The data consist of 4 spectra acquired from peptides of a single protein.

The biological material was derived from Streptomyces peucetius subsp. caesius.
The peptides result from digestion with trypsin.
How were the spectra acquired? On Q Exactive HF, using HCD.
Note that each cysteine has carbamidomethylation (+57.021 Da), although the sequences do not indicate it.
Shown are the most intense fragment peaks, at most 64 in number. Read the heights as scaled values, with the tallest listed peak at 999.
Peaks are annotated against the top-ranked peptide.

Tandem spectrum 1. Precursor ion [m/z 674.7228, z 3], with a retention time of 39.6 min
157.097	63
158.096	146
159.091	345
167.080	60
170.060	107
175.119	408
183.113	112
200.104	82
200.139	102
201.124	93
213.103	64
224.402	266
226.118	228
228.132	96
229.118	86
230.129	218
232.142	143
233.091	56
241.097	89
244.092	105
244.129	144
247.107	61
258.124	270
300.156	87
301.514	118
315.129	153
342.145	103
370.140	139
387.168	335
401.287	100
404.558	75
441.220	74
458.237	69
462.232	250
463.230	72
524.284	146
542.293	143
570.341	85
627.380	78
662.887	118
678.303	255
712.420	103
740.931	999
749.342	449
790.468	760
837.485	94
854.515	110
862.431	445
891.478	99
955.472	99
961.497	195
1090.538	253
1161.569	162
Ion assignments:
175.119 → y1
401.287 → y3
627.380 → y5
854.515 → y7
662.887 → y12++
712.420 → y13++
740.931 → y14++
790.468 → y15++
200.104 → b3
315.129 → b4
542.293 → b6
300.156 → b7++
837.485 → y7-NH3
524.284 → b6-H2O
226.118 → internal-TAA-H2O
244.092 → internal-GAD
244.129 → internal-TAA
Putative IDs: {"AGADKVGVNTAAIARPELIR": "firm, 99%"}

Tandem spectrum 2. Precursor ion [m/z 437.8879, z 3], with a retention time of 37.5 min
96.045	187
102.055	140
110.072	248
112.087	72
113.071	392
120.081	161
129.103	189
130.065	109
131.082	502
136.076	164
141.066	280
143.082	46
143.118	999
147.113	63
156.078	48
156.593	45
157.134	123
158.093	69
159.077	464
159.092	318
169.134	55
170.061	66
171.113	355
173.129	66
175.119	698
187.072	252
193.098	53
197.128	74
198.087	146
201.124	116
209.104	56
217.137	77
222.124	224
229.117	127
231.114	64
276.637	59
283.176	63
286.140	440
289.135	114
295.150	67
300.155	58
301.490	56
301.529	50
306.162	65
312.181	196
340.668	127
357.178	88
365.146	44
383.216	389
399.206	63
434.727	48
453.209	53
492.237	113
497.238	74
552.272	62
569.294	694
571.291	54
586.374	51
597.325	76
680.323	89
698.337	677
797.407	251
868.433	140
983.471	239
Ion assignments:
175.119 → y1
312.181 → y2
156.593 → y2++
383.216 → y3
569.294 → y4
698.337 → y5
797.407 → y6
399.206 → y6++
434.727 → y7++
983.471 → y8
492.237 → y8++
159.077 → b2
158.093 → y1-NH3
295.150 → y2-NH3
552.272 → y4-NH3
276.637 → y4-NH3++
680.323 → y5-H2O
340.668 → y5-H2O++
141.066 → b2-H2O
198.087 → b3-H2O
497.238 → b6-H2O
131.082 → a2
143.118 → internal-GI-CO
171.113 → internal-GI
187.072 → internal-DA
201.124 → internal-ID-CO
209.104 → internal-AH
229.117 → internal-ID
286.140 → internal-GID
300.155 → internal-IDA
357.178 → internal-GIDA
102.055 → immonium E
110.072 → immonium H
112.087 → immonium R-NH3
159.092 → immonium W
Putative IDs: {"GTGIDAVEWAHR": "firm, 99%"}

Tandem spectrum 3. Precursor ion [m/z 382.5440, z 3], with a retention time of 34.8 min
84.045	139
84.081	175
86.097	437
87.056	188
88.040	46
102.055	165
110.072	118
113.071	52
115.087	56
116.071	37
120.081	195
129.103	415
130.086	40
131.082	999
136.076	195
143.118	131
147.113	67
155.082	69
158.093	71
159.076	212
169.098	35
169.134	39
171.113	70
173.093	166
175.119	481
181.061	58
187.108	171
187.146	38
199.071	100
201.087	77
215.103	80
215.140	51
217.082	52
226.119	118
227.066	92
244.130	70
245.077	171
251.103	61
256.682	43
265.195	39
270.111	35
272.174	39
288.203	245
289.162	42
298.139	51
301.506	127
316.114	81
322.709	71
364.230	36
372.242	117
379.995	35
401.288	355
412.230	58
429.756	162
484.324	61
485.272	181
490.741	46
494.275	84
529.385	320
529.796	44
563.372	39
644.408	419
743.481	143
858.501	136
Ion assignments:
175.119 → y1
288.203 → y2
401.288 → y3
529.385 → y4
265.195 → y4++
644.408 → y5
322.709 → y5++
743.481 → y6
372.242 → y6++
858.501 → y7
429.756 → y7++
494.275 → y8++
529.796 → y9++
159.076 → b2
158.093 → y1-NH3
256.682 → y4-NH3++
485.272 → y8-H2O++
270.111 → b3-H2O
131.082 → a2
173.093 → internal-AE-CO
187.108 → internal-DV-CO
201.087 → internal-AE
215.103 → internal-DV
217.082 → internal-ED-CO
227.066 → internal-ED-H2O
244.130 → internal-DK
245.077 → internal-ED
316.114 → internal-AED
84.045 → immonium E-H2O
84.081 → immonium K-NH3
86.097 → immonium L/I
88.040 → immonium D
102.055 → immonium E
Putative IDs: {"SAEDVDKLLR": "firm, 99%"}

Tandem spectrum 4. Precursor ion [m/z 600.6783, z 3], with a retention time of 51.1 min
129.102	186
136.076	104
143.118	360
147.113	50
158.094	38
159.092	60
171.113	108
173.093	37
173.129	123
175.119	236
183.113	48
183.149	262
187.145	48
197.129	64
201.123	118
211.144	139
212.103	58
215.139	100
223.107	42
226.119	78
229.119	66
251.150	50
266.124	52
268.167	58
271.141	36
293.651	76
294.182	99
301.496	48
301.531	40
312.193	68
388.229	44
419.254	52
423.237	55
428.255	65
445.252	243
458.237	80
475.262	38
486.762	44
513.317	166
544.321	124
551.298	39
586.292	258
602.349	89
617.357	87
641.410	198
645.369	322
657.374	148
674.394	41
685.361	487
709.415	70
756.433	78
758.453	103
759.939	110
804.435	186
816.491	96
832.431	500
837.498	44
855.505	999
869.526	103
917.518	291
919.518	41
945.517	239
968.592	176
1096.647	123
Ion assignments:
175.119 → y1
388.229 → y4
445.252 → y5
544.321 → y6
645.369 → y7
758.453 → y8
855.505 → y9
428.255 → y9++
968.592 → y10
458.237 → b4
586.292 → b5
293.651 → b5++
685.361 → b6
832.431 → b7
945.517 → b8
158.094 → y1-NH3
837.498 → y9-H2O
419.254 → y9-H2O++
804.435 → a7
917.518 → a8
173.093 → internal-TA
173.129 → internal-TV-CO
183.113 → internal-TV-H2O
183.149 → internal-IP-CO
187.145 → internal-LT-CO
197.129 → internal-LT-H2O
201.123 → internal-TV
211.144 → internal-IP
215.139 → internal-LT
271.141 → internal-VGGG
294.182 → internal-PLT-H2O
312.193 → internal-PLT
Putative IDs: {"RTAEQVFIPLTVGGGVR": "firm, 99%"}

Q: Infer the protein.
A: Imidazole glycerol phosphate synthase subunit HisF (hisF, A0ABY6I3N0).

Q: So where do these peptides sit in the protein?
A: RTAEQVFIPLTVGGGVR (69-85), SAEDVDKLLR (86-95), AGADKVGVNTAAIARPELIR (96-115), GTGIDAVEWAHR (150-161).

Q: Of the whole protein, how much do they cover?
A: 59 of its 251 residues (24%).